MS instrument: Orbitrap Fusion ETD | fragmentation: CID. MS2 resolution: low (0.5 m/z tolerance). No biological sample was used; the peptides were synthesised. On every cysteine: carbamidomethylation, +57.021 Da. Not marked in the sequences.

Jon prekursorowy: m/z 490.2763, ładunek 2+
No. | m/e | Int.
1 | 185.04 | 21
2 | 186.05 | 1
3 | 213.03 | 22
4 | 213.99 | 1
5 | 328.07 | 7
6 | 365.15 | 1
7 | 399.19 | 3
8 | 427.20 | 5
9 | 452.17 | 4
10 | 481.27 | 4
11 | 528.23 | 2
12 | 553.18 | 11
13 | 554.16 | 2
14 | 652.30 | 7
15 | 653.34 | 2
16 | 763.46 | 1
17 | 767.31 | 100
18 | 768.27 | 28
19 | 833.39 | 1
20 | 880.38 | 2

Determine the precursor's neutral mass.
978.538 Da = 2 × (m/z − 1.00728).

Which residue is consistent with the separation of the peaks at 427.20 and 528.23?
Peak-to-peak difference 101.03; matches threonine (T), residue mass 101.05.

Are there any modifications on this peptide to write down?
Modifications to report: none.

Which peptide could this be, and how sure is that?
VIDVTSFAK - 0.99

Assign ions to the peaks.
185.04 is a2, 213.03 is b2, 328.07 is b3, 365.15 is y3, 399.19 is a4, 427.20 is b4, 452.17 is y4, 481.27 is p-H2O 2+, 528.23 is b5, 553.18 is y5, 554.16 is y5 isotope, 652.30 is y6, 653.34 is y6 isotope, 767.31 is y7, 768.27 is y7 isotope, 833.39 is b8, 880.38 is y8